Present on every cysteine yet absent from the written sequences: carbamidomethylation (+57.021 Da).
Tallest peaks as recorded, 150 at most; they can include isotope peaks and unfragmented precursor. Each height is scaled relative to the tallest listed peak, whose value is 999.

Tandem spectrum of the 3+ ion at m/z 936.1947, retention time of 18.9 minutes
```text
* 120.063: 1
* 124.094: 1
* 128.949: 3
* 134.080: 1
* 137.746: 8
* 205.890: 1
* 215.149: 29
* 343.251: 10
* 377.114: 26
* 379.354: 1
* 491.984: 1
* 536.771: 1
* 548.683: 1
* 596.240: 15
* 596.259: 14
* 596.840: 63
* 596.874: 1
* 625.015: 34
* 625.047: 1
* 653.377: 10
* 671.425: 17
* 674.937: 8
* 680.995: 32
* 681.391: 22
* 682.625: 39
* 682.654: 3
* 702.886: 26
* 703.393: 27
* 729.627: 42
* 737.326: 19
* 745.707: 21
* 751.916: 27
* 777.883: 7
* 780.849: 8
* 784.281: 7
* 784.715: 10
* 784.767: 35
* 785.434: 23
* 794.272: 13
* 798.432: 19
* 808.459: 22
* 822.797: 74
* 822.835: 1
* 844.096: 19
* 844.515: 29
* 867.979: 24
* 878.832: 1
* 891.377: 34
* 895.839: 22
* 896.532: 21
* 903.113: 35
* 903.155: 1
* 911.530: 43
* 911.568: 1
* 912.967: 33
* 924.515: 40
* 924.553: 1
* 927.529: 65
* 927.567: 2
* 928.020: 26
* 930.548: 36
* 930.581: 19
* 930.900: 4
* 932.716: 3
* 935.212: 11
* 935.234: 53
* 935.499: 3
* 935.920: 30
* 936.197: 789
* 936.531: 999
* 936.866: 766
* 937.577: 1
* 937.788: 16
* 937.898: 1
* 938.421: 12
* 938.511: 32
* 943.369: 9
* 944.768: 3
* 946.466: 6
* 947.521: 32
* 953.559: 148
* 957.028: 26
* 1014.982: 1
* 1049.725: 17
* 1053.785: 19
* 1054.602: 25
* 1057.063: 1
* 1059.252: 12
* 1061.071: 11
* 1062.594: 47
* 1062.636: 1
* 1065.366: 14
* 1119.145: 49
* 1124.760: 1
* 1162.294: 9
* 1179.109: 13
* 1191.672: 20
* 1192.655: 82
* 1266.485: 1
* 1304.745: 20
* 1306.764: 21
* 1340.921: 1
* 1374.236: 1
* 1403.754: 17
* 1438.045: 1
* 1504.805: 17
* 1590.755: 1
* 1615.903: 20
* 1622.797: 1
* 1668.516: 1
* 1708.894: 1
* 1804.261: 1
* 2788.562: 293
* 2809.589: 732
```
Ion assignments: 936.53 -> precursor+++ M+1, 936.20 -> precursor+++, 936.87 -> precursor+++ M+2, 953.56 -> y10, 927.53 -> y19-H2O++, 1119.15 -> y22++, 1062.59 -> y21++, 947.52 -> b18-NH3++, 751.92 -> b14++, 1054.60 -> y11, 867.98 -> b16-H2O++, 808.46 -> b15++, 896.53 -> y9, 1191.67 -> y12, 1304.75 -> y13, 1615.90 -> b15, 798.43 -> b7, 671.43 -> y6, 1403.75 -> b13
Peptide call: ELVLDIDHNAALVVIHTGPGAAQLIAR
Chance of being right: 90%
Could also be: n/a
Mass error: +4.3 ppm
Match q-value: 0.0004
Residues whose order the peaks leave open: E1-D5, H8-V13, P19-A21, A22-R27

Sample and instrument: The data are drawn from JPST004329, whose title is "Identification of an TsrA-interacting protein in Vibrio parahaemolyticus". The study asks how the small protein TsrA represses the type III secretion system 2 regulator VtrB in Vibrio parahaemolyticus. His-tagged TsrA on Ni-NTA beads was incubated with bacterial lysate, and a co-purifying band of about 17 kDa was cut from an SDS-PAGE gel and identified by LC-MS/MS. TsrA-His6 immobilised on Ni-NTA beads and incubated with V. parahaemolyticus lysate; bound proteins separated by SDS-PAGE, Coomassie stained, ~17 kDa band excised for LC-MS/MS protein identification. The sample: organism: Vibrio parahaemolyticus; strain: RIMD2210633. The proteins underwent trypsin digestion.